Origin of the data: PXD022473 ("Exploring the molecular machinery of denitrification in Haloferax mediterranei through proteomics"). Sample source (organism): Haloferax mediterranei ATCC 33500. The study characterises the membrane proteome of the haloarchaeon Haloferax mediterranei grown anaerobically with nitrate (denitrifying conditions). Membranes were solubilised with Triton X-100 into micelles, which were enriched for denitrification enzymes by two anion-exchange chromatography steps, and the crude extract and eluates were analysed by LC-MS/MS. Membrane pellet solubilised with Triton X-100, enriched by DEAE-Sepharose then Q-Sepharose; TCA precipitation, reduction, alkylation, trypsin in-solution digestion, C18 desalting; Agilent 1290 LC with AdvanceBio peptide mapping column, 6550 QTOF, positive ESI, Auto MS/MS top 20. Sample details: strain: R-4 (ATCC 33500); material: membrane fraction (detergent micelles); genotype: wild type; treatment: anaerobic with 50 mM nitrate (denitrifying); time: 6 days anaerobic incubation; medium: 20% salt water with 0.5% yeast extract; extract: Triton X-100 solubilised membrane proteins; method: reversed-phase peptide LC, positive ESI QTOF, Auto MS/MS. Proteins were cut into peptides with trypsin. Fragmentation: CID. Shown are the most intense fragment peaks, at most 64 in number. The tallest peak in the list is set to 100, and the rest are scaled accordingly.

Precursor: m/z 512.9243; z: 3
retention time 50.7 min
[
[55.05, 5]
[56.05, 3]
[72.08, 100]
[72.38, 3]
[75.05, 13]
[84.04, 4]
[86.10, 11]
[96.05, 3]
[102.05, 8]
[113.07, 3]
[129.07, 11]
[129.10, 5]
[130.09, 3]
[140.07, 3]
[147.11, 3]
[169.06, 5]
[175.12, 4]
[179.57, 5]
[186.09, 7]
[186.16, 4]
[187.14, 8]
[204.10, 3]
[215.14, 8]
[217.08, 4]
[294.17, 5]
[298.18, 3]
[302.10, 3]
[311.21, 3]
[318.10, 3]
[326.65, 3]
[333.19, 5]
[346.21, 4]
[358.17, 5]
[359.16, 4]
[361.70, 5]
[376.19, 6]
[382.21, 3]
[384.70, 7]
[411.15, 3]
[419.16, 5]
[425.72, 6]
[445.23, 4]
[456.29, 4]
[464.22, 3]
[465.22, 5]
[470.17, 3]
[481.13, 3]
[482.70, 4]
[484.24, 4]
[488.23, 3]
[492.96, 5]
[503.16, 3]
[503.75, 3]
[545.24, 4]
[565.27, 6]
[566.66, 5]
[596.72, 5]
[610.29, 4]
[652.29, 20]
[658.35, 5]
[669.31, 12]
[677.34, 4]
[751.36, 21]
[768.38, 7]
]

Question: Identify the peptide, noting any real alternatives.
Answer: GQTLEGTVVSTDMAK 0.99

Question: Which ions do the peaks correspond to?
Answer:
imm V: 72.08
y7: 751.36
y6: 652.29
b7-H2O: 669.31
imm L/I: 86.10
int. TL-CO: 187.14
int. TL: 215.14
imm E: 102.05
b8-H2O: 768.38
b2: 186.09
y8++: 425.72
y5: 565.27
y7++: 376.19
int. TDMA: 419.16
y1-H2O: 129.10
b2-NH3: 169.06
int. TD: 217.08
y1-NH3: 130.09
y6++: 326.65
y4: 464.22
y1: 147.11
b4-H2O: 382.21

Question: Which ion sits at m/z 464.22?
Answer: m/z 464.22 = y4; the last 4 residues (DMAK), charge 1+.

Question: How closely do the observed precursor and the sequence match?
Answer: Since the calculated m/z is 512.9240, the error works out to +0.6 ppm.

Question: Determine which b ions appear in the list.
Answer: b2.